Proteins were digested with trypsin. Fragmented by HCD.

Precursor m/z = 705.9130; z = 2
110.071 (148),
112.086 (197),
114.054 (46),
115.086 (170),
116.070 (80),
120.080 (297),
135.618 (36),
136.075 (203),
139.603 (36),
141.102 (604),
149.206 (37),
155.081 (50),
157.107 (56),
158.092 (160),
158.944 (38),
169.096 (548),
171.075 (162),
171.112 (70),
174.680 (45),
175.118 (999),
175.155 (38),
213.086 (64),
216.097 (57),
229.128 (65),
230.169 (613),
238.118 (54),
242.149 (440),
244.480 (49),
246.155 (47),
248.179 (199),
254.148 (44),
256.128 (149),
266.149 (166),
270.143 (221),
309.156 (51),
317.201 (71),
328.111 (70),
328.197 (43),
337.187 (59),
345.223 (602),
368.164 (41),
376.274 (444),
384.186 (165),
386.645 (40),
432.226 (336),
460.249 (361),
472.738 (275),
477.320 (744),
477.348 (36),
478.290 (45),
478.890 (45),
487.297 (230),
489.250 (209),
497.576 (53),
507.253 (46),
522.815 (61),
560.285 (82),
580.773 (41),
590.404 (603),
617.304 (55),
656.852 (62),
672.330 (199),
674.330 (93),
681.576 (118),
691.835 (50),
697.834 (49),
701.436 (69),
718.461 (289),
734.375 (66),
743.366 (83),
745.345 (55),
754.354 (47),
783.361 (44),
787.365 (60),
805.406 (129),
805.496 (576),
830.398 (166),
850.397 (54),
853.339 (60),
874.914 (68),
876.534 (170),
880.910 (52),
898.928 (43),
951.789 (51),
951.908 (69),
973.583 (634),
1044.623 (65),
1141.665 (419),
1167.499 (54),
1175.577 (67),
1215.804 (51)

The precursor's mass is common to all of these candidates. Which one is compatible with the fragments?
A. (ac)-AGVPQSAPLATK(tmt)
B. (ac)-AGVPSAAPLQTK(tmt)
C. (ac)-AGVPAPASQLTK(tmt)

C. Counting the matched b and y ions gives 8 for A, 9 for B and 14 for C.

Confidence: near certain, 99%
Ions assigned:
m/z 376.274: y1 +K(tmt)
m/z 477.320: y2 +T
m/z 590.404: y3 +L
m/z 718.461: y4 +Q
m/z 805.496: y5 +S
m/z 876.534: y6 +A
m/z 973.583: y7 +P
m/z 487.297: y7++
m/z 1044.623: y8 +A
m/z 522.815: y8++
m/z 1141.665: y9 +P
m/z 114.054: b1 +(ac)-A
m/z 171.075: b2 +G
m/z 270.143: b3 +V
m/z 701.436: y4-NH3
m/z 478.290: y7-H2O++
m/z 242.149: a3
m/z 238.118: internal-PAS-H2O
m/z 254.148: internal-GVP
m/z 256.128: internal-PAS
m/z 266.149: internal-PAP
m/z 337.187: internal-PAPA
m/z 384.186: internal-PASQ
m/z 230.169: intact tag